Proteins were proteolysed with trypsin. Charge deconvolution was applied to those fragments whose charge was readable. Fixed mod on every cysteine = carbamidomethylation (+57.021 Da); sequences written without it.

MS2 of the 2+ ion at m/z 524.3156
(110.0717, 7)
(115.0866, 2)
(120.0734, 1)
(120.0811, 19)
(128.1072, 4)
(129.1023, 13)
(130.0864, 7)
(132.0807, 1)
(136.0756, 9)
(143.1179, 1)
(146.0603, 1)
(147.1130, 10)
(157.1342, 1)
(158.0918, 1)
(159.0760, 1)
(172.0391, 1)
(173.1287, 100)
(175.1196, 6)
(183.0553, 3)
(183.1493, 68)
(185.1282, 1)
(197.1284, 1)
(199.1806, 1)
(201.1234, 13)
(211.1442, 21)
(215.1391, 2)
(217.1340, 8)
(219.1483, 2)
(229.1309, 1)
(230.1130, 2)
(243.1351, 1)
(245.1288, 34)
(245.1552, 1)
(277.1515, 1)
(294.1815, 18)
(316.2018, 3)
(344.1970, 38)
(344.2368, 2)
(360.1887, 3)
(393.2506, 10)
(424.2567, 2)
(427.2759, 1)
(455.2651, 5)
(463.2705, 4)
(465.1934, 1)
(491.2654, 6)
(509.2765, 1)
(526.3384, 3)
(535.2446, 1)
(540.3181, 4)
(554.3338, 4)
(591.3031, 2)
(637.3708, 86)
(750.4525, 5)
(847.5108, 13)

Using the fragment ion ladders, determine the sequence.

The precursor m/z of 524.3156 at charge 2+ translates to a neutral mass of 1046.617 Da.

y ladder (C-terminus first), start = water + proton (19.018):
y1 147.1130: +128.0952 = K
y2 294.1815: +147.0685 = F
y3 393.2506: +99.0691 = V
y4 540.3181: +147.0675 = F
y5 637.3708: +97.0527 = P
y6 750.4525: +113.0817 = L/I
y7 847.5108: +97.0583 = P
MH+ minus the last y ion: 200.11 = a mass that would fit L/I + S, or T + V

Sequence with mass gaps: {200.11}PLPFVFK. Leu and Ile weigh the same, so both are written L.

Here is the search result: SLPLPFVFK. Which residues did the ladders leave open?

200.11 = SL (calculated 200.116)
Total: 1046.616 Da calculated, 1046.617 Da from the precursor.

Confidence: 0.99
What each peak is: 147.1130 is y1, 294.1815 is y2, 393.2506 is y3, 540.3181 is y4, 637.3708 is y5, 750.4525 is y6, 847.5108 is y7, 424.2567 is y7^2+, 201.1234 is b2, 129.1023 is y1-H2O, 130.0864 is y1-NH3, 277.1515 is y2-NH3, 173.1287 is a2, 183.1493 is internal LP-CO, 211.1442 is internal LP, 217.1340 is internal PF-CO, 245.1288 is internal PF, 344.1970 is internal PFV, 455.2651 is internal PLPF, 491.2654 is internal PFVF, 554.3338 is internal PLPFV, 120.0811 is immonium F